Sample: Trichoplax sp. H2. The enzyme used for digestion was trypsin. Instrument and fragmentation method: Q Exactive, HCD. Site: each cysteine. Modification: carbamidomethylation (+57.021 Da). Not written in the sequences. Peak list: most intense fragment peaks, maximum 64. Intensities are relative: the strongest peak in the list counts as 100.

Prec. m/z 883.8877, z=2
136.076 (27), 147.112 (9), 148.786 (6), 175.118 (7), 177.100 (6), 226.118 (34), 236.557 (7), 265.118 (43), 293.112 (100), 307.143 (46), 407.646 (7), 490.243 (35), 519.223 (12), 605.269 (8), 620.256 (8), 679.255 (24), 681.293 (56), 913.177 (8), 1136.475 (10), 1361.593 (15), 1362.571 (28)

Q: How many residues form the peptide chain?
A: It contains 14 residues.

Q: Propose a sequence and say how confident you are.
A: YELPQTQLDCPDCK
Conf.: high, 99%
Lower-ranked matches: none

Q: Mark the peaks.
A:
136.076	Y immonium
147.112	y1
226.118	internal PQ
265.118	a2
293.112	b2
307.143	y2
519.223	y4
679.255	y5
681.293	y11++
1136.475	y9
1361.593	y11